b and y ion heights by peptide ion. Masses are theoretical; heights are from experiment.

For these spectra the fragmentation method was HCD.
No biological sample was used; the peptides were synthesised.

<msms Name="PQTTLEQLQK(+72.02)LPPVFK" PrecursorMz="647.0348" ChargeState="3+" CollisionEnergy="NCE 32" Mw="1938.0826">
<mz>147.113 197.128 226.119 294.181 327.166 393.250 428.214 490.302 514.811 541.298 571.353 587.355 620.333 670.341 700.439 725.401 798.399 900.555 911.483 1028.614 1039.542 1141.698 1239.658</mz>
<intensity>13 3 20 48 10 4 16 9 3 15 4 100 15 13 24 5 27 8 11 2 15 6 3</intensity>
<ann>"y1" "y3^2" "b2" "y2" "b3" "y3" "b4" "y4" "y8^2" "b5" "y9^2" "y5" "b10^2" "b6" "y6" "b12^2" "b7" "y7" "b8" "y8" "b9" "y9" "b10"</ann>
</msms>

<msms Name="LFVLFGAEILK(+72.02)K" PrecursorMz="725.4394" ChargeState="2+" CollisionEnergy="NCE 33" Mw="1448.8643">
<mz>147.113 261.160 347.229 360.228 460.313 473.312 489.287 573.397 702.440 773.477 830.498 977.567 1090.651 1189.719 1336.787</mz>
<intensity>8 100 27 44 20 5 2 11 8 8 43 49 30 19 3</intensity>
<ann>"y1" "b2" "y2" "b3" "y3" "b4" "y8^2" "y4" "y5" "y6" "y7" "y8" "y9" "y10" "y11"</ann>
</msms>

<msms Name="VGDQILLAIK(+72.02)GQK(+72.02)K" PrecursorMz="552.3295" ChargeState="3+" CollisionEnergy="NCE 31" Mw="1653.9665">
<mz>147.113 157.097 238.147 272.124 347.229 366.716 400.183 423.258 458.777 475.287 513.267 532.309 626.351 628.403 692.432 732.425 739.435 778.456 810.472 845.509 916.546 923.556 1029.630</mz>
<intensity>37 17 1 14 45 21 5 37 4 9 22 100 30 2 1 81 22 5 18 49 29 1 4</intensity>
<ann>"y1" "b2" "y3^2" "b3" "y2" "y5^2" "b4" "y6^2" "y7^2" "y3" "b5" "y4" "b6" "y10^2" "y11^2" "y5" "b7" "y13^2" "b8" "y6" "y7" "b9" "y8"</ann>
</msms>

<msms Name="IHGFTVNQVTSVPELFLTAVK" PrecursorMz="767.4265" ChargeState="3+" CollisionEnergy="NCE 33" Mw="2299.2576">
<mz>147.113 159.113 246.181 251.150 308.172 317.218 328.182 385.203 418.266 449.233 455.240 498.767 509.303 531.350 549.291 556.288 642.341 655.356 678.419 769.399 791.503 897.458 920.545 992.531 996.526 1017.598 1097.574 1116.666 1184.606 1203.698 1283.674 1304.746 1403.814</mz>
<intensity>6 2 3 14 3 4 1 9 12 25 4 8 19 8 4 9 1 25 10 17 11 50 7 2 11 100 2 5 4 9 3 18 1</intensity>
<ann>"y1" "y3^2" "y2" "b2" "b3" "y3" "b6^2" "b7^2" "y4" "b8^2" "b4" "b9^2" "y9^2" "y5" "b10^2" "b5" "b12^2" "b6" "y6" "b7" "y7" "b8" "y8" "b18^2" "b9" "y9" "b10" "y10" "b11" "y11" "b12" "y12" "y13"</ann>
</msms>

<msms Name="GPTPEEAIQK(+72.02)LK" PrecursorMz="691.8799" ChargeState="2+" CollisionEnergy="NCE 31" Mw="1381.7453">
<mz>147.113 155.081 256.129 260.197 460.313 482.225 562.285 564.319 588.372 611.267 614.843 618.827 663.369 682.304 701.456 772.493 795.388 901.535 1030.578 1123.563 1127.631 1228.678 1236.647</mz>
<intensity>31 79 52 13 20 3 1 100 22 3 2 1 4 4 22 25 8 51 18 3 100 15 1</intensity>
<ann>"y1" "b2" "b3" "y2" "y3" "b5" "b10^2" "y9^2" "y4" "b6" "y10^2" "b11^2" "y11^2" "b7" "y5" "y6" "b8" "y7" "y8" "b10" "y9" "y10" "b11"</ann>
</msms>

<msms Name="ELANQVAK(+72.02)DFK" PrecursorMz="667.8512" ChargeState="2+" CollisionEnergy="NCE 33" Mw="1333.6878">
<mz>147.113 243.134 294.181 314.171 409.208 428.214 556.273 609.324 680.361 779.430 907.488 1021.531 1092.568</mz>
<intensity>18 31 37 5 27 6 3 33 100 59 15 29 40</intensity>
<ann>"y1" "b2" "y2" "b3" "y3" "b4" "b5" "y4" "y5" "y6" "y7" "y8" "y9"</ann>
</msms>

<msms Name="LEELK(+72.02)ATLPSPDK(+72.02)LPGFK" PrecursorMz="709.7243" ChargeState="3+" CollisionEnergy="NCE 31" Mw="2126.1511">
<mz>147.113 243.134 294.181 343.192 351.203 372.177 378.711 448.255 485.261 487.271 530.787 561.340 579.314 635.856 685.377 686.380 756.414 761.456 840.459 857.461 876.483 970.546 973.535 1060.567 1067.598 1157.620</mz>
<intensity>10 73 14 10 2 25 12 65 16 100 9 18 26 12 20 8 3 6 4 23 17 2 77 27 5 50</intensity>
<ann>"y1" "b2" "y2" "b5^2" "y3" "b3" "b6^2" "y4" "b4" "y8^2" "y9^2" "y5" "y10^2" "y11^2" "b5" "y12^2" "b6" "y6" "b14^2" "b7" "y7" "b8" "y8" "y9" "b9" "y10"</ann>
</msms>

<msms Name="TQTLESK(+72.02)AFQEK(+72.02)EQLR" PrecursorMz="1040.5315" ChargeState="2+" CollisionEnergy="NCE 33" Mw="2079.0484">
<mz>175.119 230.114 288.203 331.161 416.262 444.245 545.304 573.288 660.320 745.420 874.463 875.455 931.473 1002.521 1149.590 1220.627 1420.743 1507.775 1636.818 1749.902 1850.949</mz>
<intensity>28 46 13 28 16 8 22 5 4 23 24 8 4 34 72 100 32 58 41 13 13</intensity>
<ann>"y1" "b2" "y2" "b3" "y3" "b4" "y4" "b5" "b6" "y5" "y6" "y13^2" "b8" "y7" "y8" "y9" "y10" "y11" "y12" "y13" "y14"</ann>
</msms>

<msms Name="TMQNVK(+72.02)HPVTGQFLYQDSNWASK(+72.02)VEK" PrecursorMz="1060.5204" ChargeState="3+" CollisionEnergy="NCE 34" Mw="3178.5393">
<mz>147.113 233.095 276.155 375.224 475.197 575.340 662.372 733.409 774.381 911.440 919.488 1033.531 1107.562 1120.563 1235.590 1363.649 1526.712 1653.842</mz>
<intensity>29 21 26 62 24 36 100 53 27 45 46 35 24 34 54 45 30 20</intensity>
<ann>"y1" "b2" "y2" "y3" "b4" "y4" "y5" "y6" "b6" "b7" "y7" "y8" "b9" "y9" "y10" "y11" "y12" "b14"</ann>
</msms>

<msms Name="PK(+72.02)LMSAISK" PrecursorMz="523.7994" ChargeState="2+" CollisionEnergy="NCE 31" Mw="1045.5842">
<mz>147.113 234.145 253.153 298.176 315.170 347.229 350.689 407.231 411.260 418.266 450.747 475.273 505.298 542.301 629.333 636.339 700.370 749.423 813.454 900.486 949.539</mz>
<intensity>48 100 1 70 1 14 2 2 44 7 2 3 15 14 12 31 40 72 11 1 37</intensity>
<ann>"y1" "y2" "y5^2" "b2" "b5^2" "y3" "b6^2" "b7^2" "b3" "y4" "b8^2" "y8^2" "y5" "b4" "b5" "y6" "b6" "y7" "b7" "b8" "y8"</ann>
</msms>